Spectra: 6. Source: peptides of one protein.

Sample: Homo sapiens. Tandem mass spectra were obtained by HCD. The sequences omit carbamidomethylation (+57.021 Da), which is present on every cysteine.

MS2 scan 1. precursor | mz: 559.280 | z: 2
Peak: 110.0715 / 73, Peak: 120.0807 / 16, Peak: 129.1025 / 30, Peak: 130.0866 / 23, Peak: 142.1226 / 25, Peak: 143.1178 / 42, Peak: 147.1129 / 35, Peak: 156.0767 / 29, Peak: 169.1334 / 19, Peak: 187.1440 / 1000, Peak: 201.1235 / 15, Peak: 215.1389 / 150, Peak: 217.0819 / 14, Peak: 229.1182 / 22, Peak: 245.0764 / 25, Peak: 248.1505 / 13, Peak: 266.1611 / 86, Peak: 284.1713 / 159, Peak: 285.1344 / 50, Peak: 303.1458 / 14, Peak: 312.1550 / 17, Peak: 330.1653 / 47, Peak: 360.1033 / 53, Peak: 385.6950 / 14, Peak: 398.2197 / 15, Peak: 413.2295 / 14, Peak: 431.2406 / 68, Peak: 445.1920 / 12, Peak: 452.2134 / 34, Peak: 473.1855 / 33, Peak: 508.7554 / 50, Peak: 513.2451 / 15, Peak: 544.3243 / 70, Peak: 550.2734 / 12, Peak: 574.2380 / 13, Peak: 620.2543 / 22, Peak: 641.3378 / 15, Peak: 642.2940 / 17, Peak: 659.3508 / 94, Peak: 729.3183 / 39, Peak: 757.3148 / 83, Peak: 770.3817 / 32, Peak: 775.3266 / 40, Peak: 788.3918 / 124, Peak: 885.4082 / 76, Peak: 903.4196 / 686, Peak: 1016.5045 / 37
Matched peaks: 147.1129 (y1), 284.1713 (y2), 431.2406 (y3), 544.3243 (y4), 659.3508 (y5), 788.3918 (y6), 903.4196 (y7), 452.2134 (y7^2), 1016.5045 (y8), 508.7554 (y8^2), 215.1389 (b2), 330.1653 (b3), 574.2380 (b5), 129.1025 (y1-H2O), 130.0866 (y1-NH3), 266.1611 (y2-H2O), 413.2295 (y3-H2O), 641.3378 (y5-H2O), 770.3817 (y6-H2O), 385.6950 (y6-H2O^2), 885.4082 (y7-H2O), 312.1550 (b3-H2O), 187.1440 (a2), 550.2734 (precursor-H2O^2), 201.1235 (LD-CO internal), 217.0819 (DE-CO internal), 229.1182 (LD internal), 245.0764 (DE internal), 285.1344 (FH internal), 360.1033 (DED internal), 398.2197 (LFH internal), 473.1855 (LDED internal), 513.2451 (DLFH internal), 110.0715 (imm. H), 120.0807 (imm. F)
Candidates:
#1 TLDEDLFHK (prob. 99%)

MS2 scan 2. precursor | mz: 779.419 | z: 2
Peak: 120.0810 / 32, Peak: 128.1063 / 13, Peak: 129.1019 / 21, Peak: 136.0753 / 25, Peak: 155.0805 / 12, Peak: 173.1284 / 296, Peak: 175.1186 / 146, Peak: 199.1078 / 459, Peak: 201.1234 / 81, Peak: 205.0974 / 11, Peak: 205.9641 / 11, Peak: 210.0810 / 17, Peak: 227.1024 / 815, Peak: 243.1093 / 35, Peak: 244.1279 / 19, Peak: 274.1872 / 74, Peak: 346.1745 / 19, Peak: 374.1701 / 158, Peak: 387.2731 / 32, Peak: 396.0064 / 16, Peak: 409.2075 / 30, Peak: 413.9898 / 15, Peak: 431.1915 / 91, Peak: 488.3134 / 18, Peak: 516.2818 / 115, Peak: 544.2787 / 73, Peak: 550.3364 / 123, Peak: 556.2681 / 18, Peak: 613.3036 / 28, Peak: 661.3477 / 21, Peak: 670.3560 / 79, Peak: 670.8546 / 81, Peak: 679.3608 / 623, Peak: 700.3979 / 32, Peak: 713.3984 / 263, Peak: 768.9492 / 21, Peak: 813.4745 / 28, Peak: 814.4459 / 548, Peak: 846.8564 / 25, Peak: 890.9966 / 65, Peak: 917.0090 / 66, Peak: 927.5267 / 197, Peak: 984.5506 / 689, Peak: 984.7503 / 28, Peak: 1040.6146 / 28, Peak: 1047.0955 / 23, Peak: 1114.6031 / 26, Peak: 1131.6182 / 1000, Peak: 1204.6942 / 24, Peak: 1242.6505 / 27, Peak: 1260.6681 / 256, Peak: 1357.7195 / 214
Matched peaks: 175.1186 (y1), 274.1872 (y2), 387.2731 (y3), 550.3364 (y4), 713.3984 (y5), 814.4459 (y6), 927.5267 (y7), 984.5506 (y8), 1131.6182 (y9), 1260.6681 (y10), 1357.7195 (y11), 679.3608 (y11^2), 201.1234 (b2), 1114.6031 (y9-NH3), 1242.6505 (y10-H2O), 670.3560 (y11-H2O^2), 670.8546 (y11-NH3^2), 409.2075 (b4-H2O), 613.3036 (b6-H2O), 173.1284 (a2), 199.1078 (PE-CO internal), 205.0974 (FG internal), 227.1024 (PE internal), 374.1701 (PEF internal), 431.1915 (PEFG internal), 544.2787 (PEFGL internal), 120.0810 (imm. F), 136.0753 (imm. Y)
Candidates:
#1 SLPEFGLTYYLVR (prob. 99%)

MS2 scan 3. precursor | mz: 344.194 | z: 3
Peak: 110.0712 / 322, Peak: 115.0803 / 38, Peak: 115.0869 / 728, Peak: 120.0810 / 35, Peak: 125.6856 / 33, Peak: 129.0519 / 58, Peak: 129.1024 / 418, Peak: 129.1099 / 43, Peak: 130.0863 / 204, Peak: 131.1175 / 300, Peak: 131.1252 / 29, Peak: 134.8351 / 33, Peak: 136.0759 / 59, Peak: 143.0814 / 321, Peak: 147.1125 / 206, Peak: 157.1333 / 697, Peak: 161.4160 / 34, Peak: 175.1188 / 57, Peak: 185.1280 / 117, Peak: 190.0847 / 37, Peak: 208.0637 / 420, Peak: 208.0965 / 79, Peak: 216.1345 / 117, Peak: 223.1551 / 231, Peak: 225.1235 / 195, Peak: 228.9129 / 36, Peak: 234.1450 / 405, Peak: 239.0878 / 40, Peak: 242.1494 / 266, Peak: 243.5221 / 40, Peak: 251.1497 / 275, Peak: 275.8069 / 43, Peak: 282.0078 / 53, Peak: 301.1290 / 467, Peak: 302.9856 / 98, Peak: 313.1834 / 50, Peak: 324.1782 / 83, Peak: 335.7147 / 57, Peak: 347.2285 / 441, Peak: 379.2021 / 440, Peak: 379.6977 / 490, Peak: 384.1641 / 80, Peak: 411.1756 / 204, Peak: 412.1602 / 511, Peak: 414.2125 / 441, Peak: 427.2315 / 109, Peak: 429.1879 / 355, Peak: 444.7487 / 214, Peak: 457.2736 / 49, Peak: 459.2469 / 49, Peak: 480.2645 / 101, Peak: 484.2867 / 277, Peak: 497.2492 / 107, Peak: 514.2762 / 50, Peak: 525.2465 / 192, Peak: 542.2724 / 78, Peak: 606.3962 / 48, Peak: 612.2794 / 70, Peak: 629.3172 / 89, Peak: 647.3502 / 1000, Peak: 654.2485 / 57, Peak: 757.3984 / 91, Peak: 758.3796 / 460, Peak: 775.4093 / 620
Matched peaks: 147.1125 (y1), 234.1450 (y2), 347.2285 (y3), 484.2867 (y4), 647.3502 (y5), 324.1782 (y5^2), 775.4093 (y6), 444.7487 (y7^2), 480.2645 (y8^2), 143.0814 (b2), 129.1024 (y1-H2O), 130.0863 (y1-NH3), 216.1345 (y2-H2O), 757.3984 (y6-H2O), 758.3796 (y6-NH3), 379.2021 (y6-H2O^2), 379.6977 (y6-NH3^2), 115.0869 (a2), 157.1333 (AL-CO internal), 185.1280 (AL internal), 223.1551 (HI-CO internal), 242.1494 (LQ internal), 251.1497 (HI internal), 301.1290 (YH internal), 414.2125 (YHI internal), 429.1879 (QYH internal), 542.2724 (LQYH internal), 110.0712 (imm. H), 136.0759 (imm. Y)
Candidates:
#1 AALQYHISK (prob. 99%)

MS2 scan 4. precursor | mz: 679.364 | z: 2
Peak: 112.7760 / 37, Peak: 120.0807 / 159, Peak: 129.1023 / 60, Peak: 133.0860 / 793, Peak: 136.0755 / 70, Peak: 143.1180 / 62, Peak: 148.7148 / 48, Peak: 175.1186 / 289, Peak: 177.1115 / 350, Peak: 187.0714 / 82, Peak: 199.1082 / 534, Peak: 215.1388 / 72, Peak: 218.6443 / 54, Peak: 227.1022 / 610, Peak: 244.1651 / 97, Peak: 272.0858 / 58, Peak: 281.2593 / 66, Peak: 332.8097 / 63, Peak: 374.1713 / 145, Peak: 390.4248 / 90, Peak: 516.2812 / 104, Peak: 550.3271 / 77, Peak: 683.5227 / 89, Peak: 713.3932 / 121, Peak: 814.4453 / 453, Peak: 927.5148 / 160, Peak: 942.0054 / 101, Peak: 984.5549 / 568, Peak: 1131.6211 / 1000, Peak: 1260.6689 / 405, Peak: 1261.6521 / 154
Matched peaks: 175.1186 (y1), 550.3271 (y4), 713.3932 (y5), 814.4453 (y6), 927.5148 (y7), 984.5549 (y8), 1131.6211 (y9), 1260.6689 (y10), 227.1022 (b2), 374.1713 (b3), 199.1082 (a2), 215.1388 (LT internal), 120.0807 (imm. F), 136.0755 (imm. Y)
Candidates:
#1 PEFGLTYYLVR (prob. 99%)

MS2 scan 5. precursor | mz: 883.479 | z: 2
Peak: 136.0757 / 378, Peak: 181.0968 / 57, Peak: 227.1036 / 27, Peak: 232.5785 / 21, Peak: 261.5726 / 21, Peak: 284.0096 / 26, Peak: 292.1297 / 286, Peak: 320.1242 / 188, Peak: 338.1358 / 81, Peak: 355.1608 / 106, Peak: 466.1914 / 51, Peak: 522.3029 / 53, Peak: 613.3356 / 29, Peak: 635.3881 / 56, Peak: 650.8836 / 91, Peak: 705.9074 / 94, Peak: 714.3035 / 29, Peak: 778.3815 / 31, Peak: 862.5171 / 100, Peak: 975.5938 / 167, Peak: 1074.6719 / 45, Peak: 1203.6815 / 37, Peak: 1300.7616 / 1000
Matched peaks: 522.3029 (y4), 635.3881 (y5), 862.5171 (y7), 975.5938 (y8), 1074.6719 (y9), 1300.7616 (y11), 650.8836 (y11^2), 338.1358 (b3), 466.1914 (b4), 705.9074 (y12-H2O^2), 320.1242 (b3-H2O), 227.1036 (PE internal), 292.1297 (YQ internal), 355.1608 (QPE internal), 136.0757 (imm. Y)
Candidates:
#1 SSYQPEVLNILSFLR (prob. 99%)

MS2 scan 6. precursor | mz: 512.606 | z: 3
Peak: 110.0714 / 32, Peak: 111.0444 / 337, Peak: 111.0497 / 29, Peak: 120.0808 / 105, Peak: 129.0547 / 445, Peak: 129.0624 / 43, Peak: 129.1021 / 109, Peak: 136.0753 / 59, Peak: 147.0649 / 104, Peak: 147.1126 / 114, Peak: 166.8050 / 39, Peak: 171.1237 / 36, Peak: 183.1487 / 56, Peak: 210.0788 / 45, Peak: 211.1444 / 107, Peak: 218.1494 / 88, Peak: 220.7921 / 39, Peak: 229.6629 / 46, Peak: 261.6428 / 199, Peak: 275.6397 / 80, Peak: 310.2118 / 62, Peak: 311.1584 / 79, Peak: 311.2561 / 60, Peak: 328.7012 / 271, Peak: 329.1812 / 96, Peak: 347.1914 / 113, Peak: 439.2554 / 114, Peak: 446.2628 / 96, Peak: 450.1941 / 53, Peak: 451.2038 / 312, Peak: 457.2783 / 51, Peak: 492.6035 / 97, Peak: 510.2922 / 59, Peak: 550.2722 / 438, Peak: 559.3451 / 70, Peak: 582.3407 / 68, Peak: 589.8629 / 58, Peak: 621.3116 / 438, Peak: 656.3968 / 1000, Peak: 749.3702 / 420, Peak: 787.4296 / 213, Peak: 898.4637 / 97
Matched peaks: 147.1126 (y1), 218.1494 (y2), 347.1914 (y3), 446.2628 (y4), 559.3451 (y5), 656.3968 (y6), 328.7012 (y6^2), 787.4296 (y7), 451.2038 (b4), 550.2722 (b5), 275.6397 (b5^2), 621.3116 (b6), 311.1584 (b6^2), 749.3702 (b7), 129.1021 (y1-H2O), 329.1812 (y3-H2O), 898.4637 (y8-NH3), 183.1487 (PL-CO internal), 211.1444 (PL internal), 310.2118 (PLV internal), 439.2554 (PLVE internal), 510.2922 (PLVEA internal), 110.0714 (imm. H)
Candidates:
#1 AHQNVAQMPLVEAK (prob. 99%)

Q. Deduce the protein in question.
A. Fermitin family homolog 1 (FERMT1, Q9BQL6).

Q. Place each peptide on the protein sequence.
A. AALQYHISK (316-324), SSYQPEVLNILSFLR (480-494), AHQNVAQMPLVEAK (539-552), SLPEFGLTYYLVR (561-573), PEFGLTYYLVR (563-573), TLDEDLFHK (663-671).

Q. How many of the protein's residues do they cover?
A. The covered part amounts to 60 of 677 residues (9%).